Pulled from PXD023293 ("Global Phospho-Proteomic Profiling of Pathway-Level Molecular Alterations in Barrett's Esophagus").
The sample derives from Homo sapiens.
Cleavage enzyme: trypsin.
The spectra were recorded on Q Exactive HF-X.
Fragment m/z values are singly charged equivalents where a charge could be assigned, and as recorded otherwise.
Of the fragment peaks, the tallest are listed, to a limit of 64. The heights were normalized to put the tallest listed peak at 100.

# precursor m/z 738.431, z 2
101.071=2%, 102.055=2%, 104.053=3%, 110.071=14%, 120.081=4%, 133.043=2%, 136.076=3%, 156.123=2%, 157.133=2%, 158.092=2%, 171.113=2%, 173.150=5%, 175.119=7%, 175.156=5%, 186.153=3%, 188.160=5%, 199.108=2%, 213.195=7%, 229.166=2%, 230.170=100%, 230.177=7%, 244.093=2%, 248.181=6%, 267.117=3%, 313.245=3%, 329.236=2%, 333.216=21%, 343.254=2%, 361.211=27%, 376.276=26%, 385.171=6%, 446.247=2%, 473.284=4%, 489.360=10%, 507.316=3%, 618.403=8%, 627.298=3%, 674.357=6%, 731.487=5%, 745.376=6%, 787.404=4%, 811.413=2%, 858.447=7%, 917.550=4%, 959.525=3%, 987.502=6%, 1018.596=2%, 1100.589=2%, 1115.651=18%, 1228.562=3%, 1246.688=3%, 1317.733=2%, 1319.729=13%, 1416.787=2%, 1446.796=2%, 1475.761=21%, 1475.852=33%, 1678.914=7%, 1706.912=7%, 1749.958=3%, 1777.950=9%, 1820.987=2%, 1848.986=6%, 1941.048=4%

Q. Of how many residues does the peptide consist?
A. 9 residues in total.

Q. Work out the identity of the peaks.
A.
230.170  whole tag
1475.852  precursor
361.211  b1
376.276  y1
333.216  a1
1115.651  y8
489.360  y2
618.403  y3
745.376  b5
987.502  b7
385.171  int(PTGE)
731.487  y4
917.550  y6
627.298  int(PTGEIE)
104.053  imm M
1100.589  b8
1018.596  y7
102.055  imm E

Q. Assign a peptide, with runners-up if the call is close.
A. (+229.16)-MPTGEIEIK(+229.16) (confidence 99%)

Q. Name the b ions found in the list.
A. b1, b5, b7 and b8.

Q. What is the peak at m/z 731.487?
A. m/z: 731.487 | Ion: y4 | Description: the last 4 residues (IEIK), charge 1+

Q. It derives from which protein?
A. Aspartate--tRNA ligase, mitochondrial (DARS2, Q6PI48), residues 134 to 142.

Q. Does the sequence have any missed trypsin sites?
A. None present.